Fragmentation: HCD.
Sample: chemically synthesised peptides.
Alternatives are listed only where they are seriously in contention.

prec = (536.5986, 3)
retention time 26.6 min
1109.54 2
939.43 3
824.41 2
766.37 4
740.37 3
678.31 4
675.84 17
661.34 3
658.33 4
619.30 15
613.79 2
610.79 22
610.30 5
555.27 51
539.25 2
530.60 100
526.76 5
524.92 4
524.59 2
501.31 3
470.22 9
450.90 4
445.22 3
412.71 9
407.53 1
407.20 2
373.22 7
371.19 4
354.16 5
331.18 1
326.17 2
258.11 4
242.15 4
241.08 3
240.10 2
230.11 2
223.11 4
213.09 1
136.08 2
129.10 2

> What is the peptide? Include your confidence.
QELQGLDYC(cam)KPTR
Confidence in the match: confident

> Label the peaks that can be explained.
530.60 parent-18(3+), 555.27 y9(2+), 610.79 y10-17(2+), 675.84 y11(2+), 619.30 y10(2+), 470.22 y7(2+), 412.71 y6(2+), 373.22 y3, 354.16 b3-17, 526.76 y8(2+), 610.30 y10-18(2+), 450.90 y11(3+), 242.15 internal-LQ, 371.19 b3, 258.11 b2, 766.37 b7-18, 740.37 y12(2+), 661.34 y5, 241.08 b2-17, 501.31 y4, 939.43 y7, 230.11 a2, 539.25 b5-17, 1109.54 y9, 240.10 b2-18, 136.08 immonium Y, 824.41 y6, 331.18 y5(2+)